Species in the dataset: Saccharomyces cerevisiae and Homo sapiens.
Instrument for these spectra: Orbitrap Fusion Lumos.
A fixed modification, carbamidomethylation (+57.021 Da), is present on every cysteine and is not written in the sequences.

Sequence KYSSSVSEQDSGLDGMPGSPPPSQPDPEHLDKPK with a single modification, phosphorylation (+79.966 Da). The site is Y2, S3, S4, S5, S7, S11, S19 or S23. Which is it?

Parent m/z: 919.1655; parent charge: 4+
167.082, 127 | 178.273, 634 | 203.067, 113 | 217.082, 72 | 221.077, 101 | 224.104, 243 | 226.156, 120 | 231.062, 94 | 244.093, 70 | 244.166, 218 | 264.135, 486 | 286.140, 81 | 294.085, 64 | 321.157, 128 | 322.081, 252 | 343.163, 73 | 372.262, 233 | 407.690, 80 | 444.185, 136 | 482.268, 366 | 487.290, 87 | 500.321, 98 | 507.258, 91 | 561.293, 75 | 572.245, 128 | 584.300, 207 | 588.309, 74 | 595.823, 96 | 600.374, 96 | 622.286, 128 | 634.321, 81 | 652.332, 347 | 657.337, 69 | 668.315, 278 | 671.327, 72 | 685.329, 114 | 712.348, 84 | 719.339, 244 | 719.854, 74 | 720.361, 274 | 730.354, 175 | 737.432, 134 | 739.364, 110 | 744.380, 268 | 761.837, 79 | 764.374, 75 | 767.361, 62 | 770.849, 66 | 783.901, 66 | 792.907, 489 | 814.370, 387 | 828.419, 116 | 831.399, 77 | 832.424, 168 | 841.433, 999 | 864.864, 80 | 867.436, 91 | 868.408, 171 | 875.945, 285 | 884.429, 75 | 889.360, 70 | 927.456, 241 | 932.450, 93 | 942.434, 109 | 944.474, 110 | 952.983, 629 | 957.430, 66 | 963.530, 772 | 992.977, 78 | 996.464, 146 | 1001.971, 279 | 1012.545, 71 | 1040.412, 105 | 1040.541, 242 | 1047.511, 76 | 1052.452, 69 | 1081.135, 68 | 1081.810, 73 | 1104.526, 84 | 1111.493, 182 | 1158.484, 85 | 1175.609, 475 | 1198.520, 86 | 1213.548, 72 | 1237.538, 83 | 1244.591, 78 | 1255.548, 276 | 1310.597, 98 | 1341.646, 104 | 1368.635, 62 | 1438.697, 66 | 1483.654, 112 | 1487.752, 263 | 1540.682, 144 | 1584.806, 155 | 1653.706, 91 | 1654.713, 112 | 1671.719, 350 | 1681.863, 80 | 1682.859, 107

y13^2+ at 744.380, y14^2+ at 792.907 and y15^2+ at 841.433 can be explained by S19 but not by S23. y18^3+ at 668.315, y18^2+ at 1001.971 and b16 at 1671.719 can be matched with the modification on S19, but not with it on S11. Looking at y18^3+ at 668.315, y18^2+ at 1001.971 and b16 at 1671.719, the match is with S19, not with S7. With the modification at S19, the peptide reads KYSSSVSEQDSGLDGMPGS(ph)PPPSQPDPEHLDKPK.

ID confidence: 0.99
Interpreted peaks:
* 203.067 = internal-DS
* 217.082 = internal-SE
* 226.156 = y2-H2O
* 244.093 = internal-QD
* 244.166 = y2
* 286.140 = internal-GLD
* 322.081 = internal-PGS(ph)
* 343.163 = internal-GLDG
* 372.262 = y3
* 482.268 = y8^2+
* 487.290 = y4
* 507.258 = internal-PPPSQ
* 561.293 = y15^3+
* 588.309 = y10^2+
* 600.374 = y5
* 622.286 = internal-PPSQPD
* 634.321 = b6-H2O
* 652.332 = b6
* 668.315 = y18^3+
* 720.361 = internal-PEHLDK
* 737.432 = y6
* 739.364 = b7
* 744.380 = y13^2+
* 761.837 = b15-H2O^2+
* 770.849 = b15^2+
* 783.901 = y14-H2O^2+
* 792.907 = y14^2+
* 832.424 = y15-H2O^2+
* 841.433 = y15^2+
* 868.408 = b8
* 875.945 = y16-H3PO4^2+
* 952.983 = y18-H3PO4^2+
* 963.530 = y8
* 996.464 = b9
* 1001.971 = y18^2+
* 1104.526 = y21-H3PO4^2+
* 1111.493 = b10
* 1175.609 = y10
* 1198.520 = b11
* 1237.538 = b12-H2O
* 1255.548 = b12
* 1368.635 = b13
* 1483.654 = b14
* 1487.752 = y13
* 1540.682 = b15
* 1584.806 = y14
* 1653.706 = b16-H2O
* 1654.713 = b16-H2O isotope
* 1671.719 = b16
* 1681.863 = y15
* 1682.859 = y15 isotope